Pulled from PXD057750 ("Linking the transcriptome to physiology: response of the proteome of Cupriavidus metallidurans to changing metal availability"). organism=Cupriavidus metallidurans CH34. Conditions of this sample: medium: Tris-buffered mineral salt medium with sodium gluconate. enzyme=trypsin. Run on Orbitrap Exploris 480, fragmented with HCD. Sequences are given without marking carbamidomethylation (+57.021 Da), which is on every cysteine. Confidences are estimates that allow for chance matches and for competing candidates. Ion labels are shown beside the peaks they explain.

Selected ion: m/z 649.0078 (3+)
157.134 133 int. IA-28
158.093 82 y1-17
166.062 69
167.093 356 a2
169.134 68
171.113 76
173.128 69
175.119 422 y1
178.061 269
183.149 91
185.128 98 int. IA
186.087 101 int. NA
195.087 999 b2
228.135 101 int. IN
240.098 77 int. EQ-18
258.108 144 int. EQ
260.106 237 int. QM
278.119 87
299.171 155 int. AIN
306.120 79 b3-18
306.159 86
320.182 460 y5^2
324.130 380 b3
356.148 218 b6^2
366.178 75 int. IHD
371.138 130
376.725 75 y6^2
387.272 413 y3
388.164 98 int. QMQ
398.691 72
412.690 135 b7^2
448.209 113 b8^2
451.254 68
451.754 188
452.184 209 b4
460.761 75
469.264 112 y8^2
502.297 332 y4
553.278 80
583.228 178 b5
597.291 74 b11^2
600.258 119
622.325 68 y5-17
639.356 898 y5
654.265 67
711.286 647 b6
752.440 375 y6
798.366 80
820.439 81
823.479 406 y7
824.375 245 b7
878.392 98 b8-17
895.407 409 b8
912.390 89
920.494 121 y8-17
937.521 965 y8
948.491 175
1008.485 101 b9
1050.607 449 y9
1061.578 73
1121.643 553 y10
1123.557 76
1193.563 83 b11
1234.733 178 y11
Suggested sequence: GHEQMQIAINAIHDLVR
Conf.: 99%
Modifications: none
Chemical formula: C83H137N27O25S
Error: +0.8 ppm
Bonds covered: 14 of 16
Source protein: Polyribonucleotide nucleotidyltransferase (pnp, Q1LPW7)
Observed mass: 1944.002 Da
Termini: one end was not made by the enzyme